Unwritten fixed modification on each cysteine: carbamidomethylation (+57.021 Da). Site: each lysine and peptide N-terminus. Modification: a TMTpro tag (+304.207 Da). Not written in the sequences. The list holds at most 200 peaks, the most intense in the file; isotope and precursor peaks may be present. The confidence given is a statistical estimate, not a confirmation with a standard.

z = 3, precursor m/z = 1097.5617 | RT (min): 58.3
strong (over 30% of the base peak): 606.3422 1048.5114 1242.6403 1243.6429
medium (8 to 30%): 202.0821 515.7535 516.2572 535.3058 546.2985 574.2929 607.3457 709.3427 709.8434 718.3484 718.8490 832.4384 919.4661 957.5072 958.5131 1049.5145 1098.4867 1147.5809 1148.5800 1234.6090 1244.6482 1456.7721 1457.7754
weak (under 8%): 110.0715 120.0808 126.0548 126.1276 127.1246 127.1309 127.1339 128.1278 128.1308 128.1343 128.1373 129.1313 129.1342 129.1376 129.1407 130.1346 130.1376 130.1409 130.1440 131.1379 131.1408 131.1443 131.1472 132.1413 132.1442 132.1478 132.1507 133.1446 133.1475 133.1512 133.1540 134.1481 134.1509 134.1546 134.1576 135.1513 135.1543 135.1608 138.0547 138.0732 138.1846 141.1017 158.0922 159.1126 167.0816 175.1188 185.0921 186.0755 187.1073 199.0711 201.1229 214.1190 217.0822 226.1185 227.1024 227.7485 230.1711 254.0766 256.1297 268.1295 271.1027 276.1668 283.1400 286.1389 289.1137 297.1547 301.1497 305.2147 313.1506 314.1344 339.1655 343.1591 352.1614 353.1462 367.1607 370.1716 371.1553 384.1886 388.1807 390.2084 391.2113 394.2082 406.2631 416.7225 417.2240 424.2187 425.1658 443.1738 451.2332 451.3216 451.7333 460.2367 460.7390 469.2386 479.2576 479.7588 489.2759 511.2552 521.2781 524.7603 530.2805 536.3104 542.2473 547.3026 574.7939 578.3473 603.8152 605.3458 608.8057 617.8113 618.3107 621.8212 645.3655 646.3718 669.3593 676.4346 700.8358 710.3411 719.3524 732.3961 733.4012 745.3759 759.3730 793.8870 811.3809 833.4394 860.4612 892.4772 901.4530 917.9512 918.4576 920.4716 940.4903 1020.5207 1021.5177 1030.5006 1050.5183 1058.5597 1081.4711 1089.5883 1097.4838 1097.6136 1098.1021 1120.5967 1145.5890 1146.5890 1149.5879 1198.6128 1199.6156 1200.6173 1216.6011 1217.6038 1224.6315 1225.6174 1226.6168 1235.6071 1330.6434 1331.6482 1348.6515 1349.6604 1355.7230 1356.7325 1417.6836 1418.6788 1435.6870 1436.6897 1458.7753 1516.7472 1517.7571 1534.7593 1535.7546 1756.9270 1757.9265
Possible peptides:
  TEAPESEVSNSVSNVTIPSTPQSVGVNTR	firm
Modifications: only the fixed ones
Monoisotopic mass: 3289.6598 Da
Error: +1.0 ppm
Intensity explained: 76%
Bonds covered: 25 of 28
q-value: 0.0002
Taxon: Homo sapiens
Measured neutral mass: 3289.663 Da
Residues the ladder does not order: P4-E5, S13-V15
Fragment assignments:
| m/z | ion |
|---|---|
| 126.13 | tag reporter |
| 127.12 | tag reporter |
| 127.13 | tag reporter |
| 127.13 | tag reporter |
| 128.13 | tag reporter |
| 128.13 | tag reporter |
| 128.13 | tag reporter |
| 128.14 | tag reporter |
| 129.13 | tag reporter |
| 129.13 | tag reporter |
| 129.14 | tag reporter |
| 129.14 | tag reporter |
| 130.13 | tag reporter |
| 130.14 | tag reporter |
| 130.14 | tag reporter |
| 130.14 | tag reporter |
| 131.14 | tag reporter |
| 131.14 | tag reporter |
| 131.14 | tag reporter |
| 131.15 | tag reporter |
| 132.14 | tag reporter |
| 132.14 | tag reporter |
| 132.15 | tag reporter |
| 132.15 | tag reporter |
| 133.14 | tag reporter |
| 133.15 | tag reporter |
| 133.15 | tag reporter |
| 133.15 | tag reporter |
| 134.15 | tag reporter |
| 134.15 | tag reporter |
| 134.15 | tag reporter |
| 134.16 | tag reporter |
| 135.15 | tag reporter |
| 135.15 | tag reporter |
| 135.16 | tag reporter |
| 158.09 | y1-NH3 |
| 159.11 | int(VS-CO) |
| 167.08 | int(PS-H2O) |
| 175.12 | y1 |
| 185.09 | int(PS) |
| 187.11 | int(VS) |
| 199.07 | int(ES-H2O) |
| 201.12 | int(VT) |
| 202.08 | int(SN) |
| 214.12 | int(NV) |
| 217.08 | int(ES) |
| 226.12 | int(PQ) |
| 227.10 | int(PE) |
| 268.13 | int(PST-H2O) |
| 271.10 | int(SNS-H2O) |
| 276.17 | y2 |
| 283.14 | int(VSN-H2O) |
| 286.14 | int(PST) |
| 289.11 | int(SNS) |
| 301.15 | int(VSN) |
| 305.21 | cleaved tag |
| 313.15 | int(PQS) |
| 314.13 | int(PES) |
| 388.18 | int(VSNS) |
| 390.21 | y3 |
| 391.21 | y3+i |
| 406.26 | b1 |
| 443.17 | int(PESE) |
| 469.24 | int(PQSVG) |
| 479.26 | y9^2 |
| 479.76 | y9^2+i |
| 489.28 | y4 |
| 535.31 | b2 |
| 536.31 | b2+i |
| 542.25 | int(PESEV) |
| 546.30 | y5 |
| 547.30 | y5+i |
| 578.35 | a3 |
| 606.34 | b3 |
| 607.35 | b3+i |
| 621.82 | y12^2 |
| 645.37 | y6 |
| 646.37 | y6+i |
| 669.36 | y13-H2O^2 |
| 732.40 | y7 |
| 733.40 | y7+i |
| 832.44 | b5 |
| 833.44 | b5+i |
| 860.46 | y8 |
| 901.45 | b6-H2O |
| 919.47 | b6 |
| 920.47 | b6+i |
| 940.49 | y9-NH3 |
| 957.51 | y9 |
| 958.51 | y9+i |
| 1020.52 | y20-NH3^2 |
| 1030.50 | b7-H2O |
| 1048.51 | b7 |
| 1049.51 | b7+i |
| 1050.52 | b7+2i |
| 1058.56 | y10 |
| 1145.59 | y11 |
| 1146.59 | y11+i |
| 1147.58 | b8 |
| 1148.58 | b8+i |
| 1149.59 | b8+2i |
| 1216.60 | b9-H2O |
| 1217.60 | b9-H2O+i |
| 1224.63 | y12-H2O |
| 1225.62 | y12-NH3 |
| 1226.62 | y12-NH3+i |
| 1234.61 | b9 |
| 1235.61 | b9+i |
| 1242.64 | y12 |
| 1243.64 | y12+i |
| 1244.65 | y12+2i |
| 1330.64 | b10-H2O |
| 1331.65 | b10-H2O+i |
| 1348.65 | b10 |
| 1349.66 | b10+i |
| 1355.72 | y13 |
| 1356.73 | y13+i |
| 1417.68 | b11-H2O |
| 1418.68 | b11-H2O+i |
| 1435.69 | b11 |
| 1436.69 | b11+i |
| 1456.77 | y14 |
| 1457.78 | y14+i |
| 1458.78 | y14+2i |
| 1516.75 | b12-H2O |
| 1517.76 | b12-H2O+i |
| 1534.76 | b12 |
| 1535.75 | b12+i |
| 1756.93 | y17 |
| 1757.93 | y17+i |

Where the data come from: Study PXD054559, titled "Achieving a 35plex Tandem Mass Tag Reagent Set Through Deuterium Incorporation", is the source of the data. Organism: Homo sapiens. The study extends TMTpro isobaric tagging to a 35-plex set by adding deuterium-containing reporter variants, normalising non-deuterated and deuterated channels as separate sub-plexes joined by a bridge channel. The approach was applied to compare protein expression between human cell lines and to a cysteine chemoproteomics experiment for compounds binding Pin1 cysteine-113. Recorded for this sample: material: cells. The enzyme used for digestion was trypsin. These are HCD spectra.